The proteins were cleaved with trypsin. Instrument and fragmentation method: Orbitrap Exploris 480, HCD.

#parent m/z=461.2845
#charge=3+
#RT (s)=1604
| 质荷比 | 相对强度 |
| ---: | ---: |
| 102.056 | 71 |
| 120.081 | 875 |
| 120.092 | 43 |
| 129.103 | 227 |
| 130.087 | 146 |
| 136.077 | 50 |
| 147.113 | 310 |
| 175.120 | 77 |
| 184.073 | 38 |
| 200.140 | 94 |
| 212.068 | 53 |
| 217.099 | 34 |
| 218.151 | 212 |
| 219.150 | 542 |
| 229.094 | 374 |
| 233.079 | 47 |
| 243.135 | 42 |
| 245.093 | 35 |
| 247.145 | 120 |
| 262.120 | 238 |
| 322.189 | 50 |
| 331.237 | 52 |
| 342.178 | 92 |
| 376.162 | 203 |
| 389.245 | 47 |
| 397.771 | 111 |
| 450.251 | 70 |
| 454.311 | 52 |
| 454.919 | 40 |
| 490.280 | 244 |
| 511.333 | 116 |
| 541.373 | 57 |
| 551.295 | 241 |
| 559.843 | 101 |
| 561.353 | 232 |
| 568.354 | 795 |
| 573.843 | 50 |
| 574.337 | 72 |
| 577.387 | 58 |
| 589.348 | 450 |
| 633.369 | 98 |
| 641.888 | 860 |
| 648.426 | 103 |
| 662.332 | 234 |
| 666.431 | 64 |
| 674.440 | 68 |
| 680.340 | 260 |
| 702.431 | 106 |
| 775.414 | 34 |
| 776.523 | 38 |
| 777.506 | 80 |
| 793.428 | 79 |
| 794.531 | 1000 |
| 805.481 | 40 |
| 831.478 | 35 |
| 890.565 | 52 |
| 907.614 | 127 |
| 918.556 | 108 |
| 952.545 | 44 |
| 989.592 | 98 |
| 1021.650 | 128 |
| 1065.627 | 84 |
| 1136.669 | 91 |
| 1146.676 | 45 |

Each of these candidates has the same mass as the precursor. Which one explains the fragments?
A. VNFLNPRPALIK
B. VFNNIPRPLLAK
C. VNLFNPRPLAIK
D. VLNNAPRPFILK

B
Counting the matched b and y ions gives 7 for A, 13 for B, 6 for C and 2 for D.

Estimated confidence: near certain, 99%
Fragment ions: 120.081 (F immonium), 129.103 (y1-18), 130.087 (y1-17), 147.113 (y1), 200.140 (y2-18), 218.151 (y2), 219.150 (a2), 229.094 (internal NN), 247.145 (b2), 262.120 (internal FN), 331.237 (y3), 342.178 (internal NNI), 376.162 (internal FNN), 397.771 (y7(2+)), 454.311 (y8(2+)), 511.333 (y9(2+)), 541.373 (y5), 559.843 (y10-17(2+)), 568.354 (y10(2+)), 573.843 (b10-18(2+)), 574.337 (b10-17(2+)), 577.387 (internal PRPLL), 633.369 (y11-17(2+)), 641.888 (y11(2+)), 648.426 (internal PRPLLA), 777.506 (y7-17), 794.531 (y7), 907.614 (y8), 1021.650 (y9), 1146.676 (b10-18)